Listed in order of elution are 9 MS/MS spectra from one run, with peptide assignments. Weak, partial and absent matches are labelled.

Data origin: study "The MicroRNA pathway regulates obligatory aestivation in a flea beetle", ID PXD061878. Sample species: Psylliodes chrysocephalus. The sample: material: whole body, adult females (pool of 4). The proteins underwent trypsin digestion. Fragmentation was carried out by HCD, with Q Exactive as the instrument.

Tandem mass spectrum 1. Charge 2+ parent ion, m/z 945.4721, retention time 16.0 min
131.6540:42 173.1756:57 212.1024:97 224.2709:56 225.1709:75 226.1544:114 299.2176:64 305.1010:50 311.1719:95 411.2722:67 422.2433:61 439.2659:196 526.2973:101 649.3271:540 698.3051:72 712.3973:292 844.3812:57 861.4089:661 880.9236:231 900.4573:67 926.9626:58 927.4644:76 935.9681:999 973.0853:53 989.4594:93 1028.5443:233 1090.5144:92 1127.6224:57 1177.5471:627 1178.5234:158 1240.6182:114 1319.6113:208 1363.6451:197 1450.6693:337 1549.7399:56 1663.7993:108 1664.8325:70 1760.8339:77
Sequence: KPNVSSVSTQPDTGATSGR picked at isotope +1 [99%]
Chemical formula: C76H129N25O31
Bonds covered: 10 of 18
Assignments:
- 212.1024: int(PN)
- 226.1544: b2
- 311.1719: int(PNV)
- 411.2722: a4
- 422.2433: b4-NH3
- 439.2659: b4
- 526.2973: b5
- 649.3271: y7
- 712.3973: b7
- 844.3812: y9-NH3
- 861.4089: y9
- 880.9236: y18^2
- 935.9681: precursor-H2O^2
- 989.4594: y10
- 1028.5443: b10
- 1090.5144: y11
- 1177.5471: y12
- 1240.6182: b12
- 1363.6451: y14
- 1450.6693: y15
- 1549.7399: y16
- 1663.7993: y17
- 1760.8339: y18

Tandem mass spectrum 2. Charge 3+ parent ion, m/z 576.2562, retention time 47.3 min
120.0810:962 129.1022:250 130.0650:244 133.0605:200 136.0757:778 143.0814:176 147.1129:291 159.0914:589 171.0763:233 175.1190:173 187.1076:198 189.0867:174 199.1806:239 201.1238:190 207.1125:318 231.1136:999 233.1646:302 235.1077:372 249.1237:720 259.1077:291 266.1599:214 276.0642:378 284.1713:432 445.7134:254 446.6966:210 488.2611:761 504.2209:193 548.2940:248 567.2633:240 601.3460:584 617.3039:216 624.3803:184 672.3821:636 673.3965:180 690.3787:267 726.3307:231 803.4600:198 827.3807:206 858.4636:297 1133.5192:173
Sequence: EFSTEDC[+57.0215]WALGFHK [99%]
Chemical formula: C78H107N19O24S
Error: +0.6 ppm
Bonds covered: 7 of 13
Assignments:
- 120.0810: imm F
- 129.1022: y1-H2O
- 147.1129: y1
- 159.0914: imm W
- 171.0763: int(ST-H2O)
- 189.0867: int(ST)
- 207.1125: int(FS-CO)
- 235.1077: int(FS)
- 249.1237: a2
- 259.1077: b2-H2O
- 266.1599: y2-H2O
- 276.0642: int(DC[+57.0215])
- 284.1713: y2
- 488.2611: y4
- 567.2633: y9^2
- 601.3460: y5
- 672.3821: y6
- 858.4636: y7
- 1133.5192: y9

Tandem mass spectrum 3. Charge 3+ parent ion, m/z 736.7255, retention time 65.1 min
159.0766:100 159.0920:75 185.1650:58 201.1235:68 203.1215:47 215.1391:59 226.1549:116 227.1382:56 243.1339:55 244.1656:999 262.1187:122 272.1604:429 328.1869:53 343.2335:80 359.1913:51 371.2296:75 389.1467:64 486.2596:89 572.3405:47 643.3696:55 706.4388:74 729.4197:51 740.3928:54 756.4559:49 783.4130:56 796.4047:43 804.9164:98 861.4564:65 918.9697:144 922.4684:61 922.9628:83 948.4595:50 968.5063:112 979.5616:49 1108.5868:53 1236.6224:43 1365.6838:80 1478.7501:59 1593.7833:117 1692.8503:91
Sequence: TGIVDIENGTVEHLTGIVDPK picked at isotope +1 [99%]
Chemical formula: C96H159N25O34
Bonds covered: 12 of 20
Assignments:
- 159.0766: b2
- 201.1235: int(TV)
- 215.1391: int(LT)
- 226.1549: y2-H2O
- 227.1382: y2-NH3
- 243.1339: int(IE)
- 244.1656: y2
- 272.1604: b3
- 328.1869: int(IVD)
- 343.2335: a4
- 359.1913: y3
- 371.2296: b4
- 486.2596: b5
- 729.4197: y7
- 740.3928: y14^2
- 796.4047: y15-NH3^2
- 804.9164: y15^2
- 861.4564: y16^2
- 918.9697: y17^2
- 968.5063: y18^2
- 979.5616: y9
- 1108.5868: y10
- 1365.6838: b13
- 1478.7501: b14

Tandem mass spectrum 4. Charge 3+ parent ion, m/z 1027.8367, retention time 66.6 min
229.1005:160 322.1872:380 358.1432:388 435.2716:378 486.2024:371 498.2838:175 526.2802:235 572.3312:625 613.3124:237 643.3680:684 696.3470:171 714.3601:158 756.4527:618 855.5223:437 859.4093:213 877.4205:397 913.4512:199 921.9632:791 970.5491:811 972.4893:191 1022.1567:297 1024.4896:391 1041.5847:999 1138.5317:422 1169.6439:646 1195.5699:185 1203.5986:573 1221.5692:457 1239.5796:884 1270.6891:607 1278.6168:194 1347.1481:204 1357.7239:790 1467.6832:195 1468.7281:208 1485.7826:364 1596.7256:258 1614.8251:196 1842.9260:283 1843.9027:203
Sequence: LFQHSTYFNTPMEQSTQADVLAHLFR [75%]; or something else [25%]
Assignments:
- 229.1005: int(PM)
- 322.1872: y2
- 358.1432: int(PME)
- 435.2716: y3
- 486.2024: int(PMEQ)
- 498.2838: a4
- 526.2802: b4
- 572.3312: y4
- 613.3124: b5
- 643.3680: y5
- 696.3470: b6-H2O
- 714.3601: b6
- 756.4527: y6
- 855.5223: y7
- 859.4093: b7-H2O
- 877.4205: b7
- 913.4512: y16-NH3^2
- 921.9632: y16^2
- 970.5491: y8
- 972.4893: y17^2
- 1022.1567: precursor-NH3^3
- 1024.4896: b8
- 1041.5847: y9
- 1138.5317: b9
- 1169.6439: y10
- 1221.5692: b10-H2O
- 1239.5796: b10
- 1270.6891: y11
- 1278.6168: y22^2
- 1347.1481: y23^2
- 1357.7239: y12
- 1467.6832: b12
- 1485.7826: y13
- 1596.7256: b13
- 1614.8251: y14
- 1842.9260: y16

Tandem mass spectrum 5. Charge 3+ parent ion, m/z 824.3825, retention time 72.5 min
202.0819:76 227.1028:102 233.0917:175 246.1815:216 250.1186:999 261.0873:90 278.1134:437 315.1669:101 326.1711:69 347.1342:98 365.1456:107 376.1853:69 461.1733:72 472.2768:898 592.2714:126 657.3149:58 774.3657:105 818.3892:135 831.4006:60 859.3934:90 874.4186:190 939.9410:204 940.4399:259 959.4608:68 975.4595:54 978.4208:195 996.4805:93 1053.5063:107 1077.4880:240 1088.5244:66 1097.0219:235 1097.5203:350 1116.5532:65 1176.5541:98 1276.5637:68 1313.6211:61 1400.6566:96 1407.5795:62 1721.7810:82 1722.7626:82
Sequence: NYSNLMSLFSHVVC[+57.0215]GSSDPEVK picked at isotope +1 [99%]
Chemical formula: C106H164N28O36S2
Bonds covered: 14 of 21
Assignments:
- 202.0819: int(SN)
- 227.1028: int(PE)
- 246.1815: y2
- 250.1186: a2
- 261.0873: b2-NH3
- 278.1134: b2
- 315.1669: int(SNL)
- 326.1711: int(PEV)
- 347.1342: b3-H2O
- 365.1456: b3
- 461.1733: b4-H2O
- 472.2768: y4
- 592.2714: b5
- 657.3149: y12^2
- 774.3657: y14^2
- 818.3892: y8
- 874.4186: y16^2
- 939.9410: y17^2
- 940.4399: y17^2 13C
- 978.4208: y9
- 996.4805: y18^2
- 1053.5063: y19^2
- 1077.4880: y10
- 1097.0219: y20^2
- 1097.5203: y20^2 13C
- 1176.5541: y11
- 1313.6211: y12
- 1400.6566: y13

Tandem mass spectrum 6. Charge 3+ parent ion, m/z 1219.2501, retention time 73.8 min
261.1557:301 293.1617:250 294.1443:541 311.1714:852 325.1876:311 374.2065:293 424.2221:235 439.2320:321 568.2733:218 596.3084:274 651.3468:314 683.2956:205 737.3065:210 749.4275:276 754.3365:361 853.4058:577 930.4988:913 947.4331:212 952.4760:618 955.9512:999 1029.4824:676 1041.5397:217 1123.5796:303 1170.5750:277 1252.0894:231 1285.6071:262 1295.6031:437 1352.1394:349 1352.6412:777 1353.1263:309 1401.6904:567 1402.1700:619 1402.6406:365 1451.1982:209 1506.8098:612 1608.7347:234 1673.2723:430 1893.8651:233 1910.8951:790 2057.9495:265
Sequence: NPVQEDAVVISGMSGIFPNSNNVDEFKDNLYNK picked at isotope +1 [99%]
Chemical formula: C159H244N42O55S
Bonds covered: 17 of 32
Assignments:
- 261.1557: y2
- 293.1617: b3-H2O
- 294.1443: b3-NH3
- 311.1714: b3
- 325.1876: int(PVQ)
- 424.2221: y3
- 439.2320: b4
- 568.2733: b5
- 651.3468: y5
- 683.2956: b6
- 737.3065: b7-NH3
- 754.3365: b7
- 853.4058: b8
- 947.4331: y16-NH3^2
- 952.4760: b9
- 955.9512: y16^2
- 1029.4824: y17^2
- 1041.5397: y8
- 1170.5750: y9
- 1252.0894: y22^2
- 1285.6071: y10
- 1295.6031: y23^2
- 1352.1394: y24^2
- 1352.6412: y24^2 13C
- 1401.6904: y25^2
- 1451.1982: y26^2
- 1608.7347: y29^2
- 1893.8651: y16-NH3
- 1910.8951: y16
- 2057.9495: y17

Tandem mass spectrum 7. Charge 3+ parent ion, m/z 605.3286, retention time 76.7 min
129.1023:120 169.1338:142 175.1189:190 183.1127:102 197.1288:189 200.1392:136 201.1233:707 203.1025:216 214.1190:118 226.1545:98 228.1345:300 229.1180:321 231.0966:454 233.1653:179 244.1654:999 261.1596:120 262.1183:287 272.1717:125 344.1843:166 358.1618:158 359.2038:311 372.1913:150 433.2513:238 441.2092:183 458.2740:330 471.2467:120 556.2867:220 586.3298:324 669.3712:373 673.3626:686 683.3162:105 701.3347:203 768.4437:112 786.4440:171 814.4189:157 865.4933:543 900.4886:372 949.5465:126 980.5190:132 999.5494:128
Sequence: TEILDEIVNLSQVSPR picked at isotope +1 [99%]
Chemical formula: C78H133N21O28
Bonds covered: 12 of 15
Assignments:
- 175.1189: y1
- 183.1127: int(LS-H2O)
- 200.1392: int(NL-CO)
- 201.1233: int(LS)
- 203.1025: a2
- 214.1190: int(VN)
- 228.1345: int(NL)
- 229.1180: int(LD)
- 231.0966: b2
- 272.1717: y2
- 344.1843: b3
- 358.1618: int(LDE)
- 359.2038: y3
- 458.2740: y4
- 471.2467: int(EILD)
- 586.3298: y5
- 673.3626: y6
- 701.3347: b6
- 786.4440: y7
- 814.4189: b7
- 900.4886: y8
- 999.5494: y9

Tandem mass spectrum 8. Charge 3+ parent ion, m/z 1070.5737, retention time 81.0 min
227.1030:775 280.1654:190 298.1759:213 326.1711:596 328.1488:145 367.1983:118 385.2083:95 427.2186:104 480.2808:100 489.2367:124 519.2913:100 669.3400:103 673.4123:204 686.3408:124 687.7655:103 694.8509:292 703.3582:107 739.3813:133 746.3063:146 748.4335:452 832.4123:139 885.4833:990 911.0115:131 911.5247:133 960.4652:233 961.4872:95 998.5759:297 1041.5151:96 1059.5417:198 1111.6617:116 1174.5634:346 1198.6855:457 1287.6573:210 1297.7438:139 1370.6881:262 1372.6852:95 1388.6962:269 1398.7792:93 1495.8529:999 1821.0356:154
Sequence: YPEVTLEQVDLTPEVPTVSLIPDHLYLK picked at isotope +1 [75%]; or PYEVTLEQVDLTPEVPTVSLIPDHLYLK picked at isotope +1 [20%]
The order of two neighbouring residues is in doubt.
Assignments for the leading candidate:
- 227.1030: int(PE)
- 280.1654: int(VPT-H2O)
- 298.1759: int(VPT)
- 326.1711: int(PEV)
- 328.1488: int(TPE)
- 385.2083: int(PTVS)
- 427.2186: int(PEVT)
- 489.2367: b4
- 673.4123: y5
- 703.3582: b6
- 739.3813: int(PDHLYL)
- 748.4335: y13^2
- 832.4123: b7
- 885.4833: y7
- 911.0115: y16^2
- 960.4652: b8
- 998.5759: y8
- 1041.5151: b9-H2O
- 1059.5417: b9
- 1111.6617: y9
- 1174.5634: b10
- 1198.6855: y10
- 1287.6573: b11
- 1297.7438: y11
- 1370.6881: b12-H2O
- 1388.6962: b12
- 1398.7792: y12
- 1495.8529: y13
- 1821.0356: y16

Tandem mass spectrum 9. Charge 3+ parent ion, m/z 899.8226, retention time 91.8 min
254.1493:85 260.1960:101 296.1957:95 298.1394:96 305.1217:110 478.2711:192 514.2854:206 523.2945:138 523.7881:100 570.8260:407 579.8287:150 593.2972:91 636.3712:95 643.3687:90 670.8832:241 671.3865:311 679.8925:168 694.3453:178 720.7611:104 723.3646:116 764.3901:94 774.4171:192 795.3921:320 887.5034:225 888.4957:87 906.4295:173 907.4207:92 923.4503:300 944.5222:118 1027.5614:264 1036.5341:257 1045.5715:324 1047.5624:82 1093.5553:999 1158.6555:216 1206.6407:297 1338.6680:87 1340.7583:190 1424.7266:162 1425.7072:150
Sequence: KGSIGTVMIGTILSMLGIQTTDSMLK picked at isotope +2 [99%]
Chemical formula: C116H207N29O37S3
Bonds covered: 16 of 25
Assignments:
- 260.1960: y2
- 478.2711: y4
- 514.2854: b11-H2O^2
- 523.2945: b11^2
- 570.8260: b12-H2O^2
- 579.8287: b12^2
- 593.2972: y5
- 636.3712: b13^2
- 670.8832: b14-H2O^2
- 671.3865: b14-H2O^2 13C
- 679.8925: b14^2
- 694.3453: y6
- 774.4171: b8
- 795.3921: y7
- 887.5034: b9
- 906.4295: y8-NH3
- 923.4503: y8
- 944.5222: b10
- 1027.5614: b11-H2O
- 1036.5341: y9
- 1045.5715: b11
- 1093.5553: y10
- 1158.6555: b12
- 1206.6407: y11
- 1340.7583: b14-H2O